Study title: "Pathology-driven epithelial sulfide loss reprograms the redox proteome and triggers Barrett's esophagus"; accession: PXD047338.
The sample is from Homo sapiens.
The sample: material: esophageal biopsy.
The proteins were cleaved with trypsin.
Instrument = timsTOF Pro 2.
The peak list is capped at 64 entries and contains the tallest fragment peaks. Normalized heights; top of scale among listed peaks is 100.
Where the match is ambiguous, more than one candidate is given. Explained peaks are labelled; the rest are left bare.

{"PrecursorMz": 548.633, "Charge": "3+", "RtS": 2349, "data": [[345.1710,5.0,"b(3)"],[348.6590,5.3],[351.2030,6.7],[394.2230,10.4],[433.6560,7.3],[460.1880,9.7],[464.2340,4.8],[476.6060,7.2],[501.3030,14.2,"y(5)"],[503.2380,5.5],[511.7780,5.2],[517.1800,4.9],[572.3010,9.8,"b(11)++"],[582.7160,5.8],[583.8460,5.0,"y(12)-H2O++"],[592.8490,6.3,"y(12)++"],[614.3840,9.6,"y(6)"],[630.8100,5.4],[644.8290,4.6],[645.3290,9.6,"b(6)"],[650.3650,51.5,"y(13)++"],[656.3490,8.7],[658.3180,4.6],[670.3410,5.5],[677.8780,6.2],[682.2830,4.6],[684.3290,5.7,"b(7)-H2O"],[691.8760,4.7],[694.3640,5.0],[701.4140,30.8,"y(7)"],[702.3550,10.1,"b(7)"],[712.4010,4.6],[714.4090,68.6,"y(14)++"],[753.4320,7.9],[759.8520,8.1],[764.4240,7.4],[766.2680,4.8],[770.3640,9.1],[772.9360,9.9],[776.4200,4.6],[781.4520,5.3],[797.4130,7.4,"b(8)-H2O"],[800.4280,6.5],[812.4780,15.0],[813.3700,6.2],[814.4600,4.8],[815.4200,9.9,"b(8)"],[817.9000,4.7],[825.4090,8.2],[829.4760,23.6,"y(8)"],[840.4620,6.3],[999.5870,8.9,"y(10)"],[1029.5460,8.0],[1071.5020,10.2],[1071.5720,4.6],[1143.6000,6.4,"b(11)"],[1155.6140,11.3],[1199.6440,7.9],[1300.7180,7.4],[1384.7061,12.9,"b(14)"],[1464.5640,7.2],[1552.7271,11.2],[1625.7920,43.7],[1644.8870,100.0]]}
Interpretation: TDKDGKGIQSLGSPIK
ID confidence: 99%
Calculated monoisotopic mass: 1642.8890 Da; Matched intensity: 40%; Species: Homo sapiens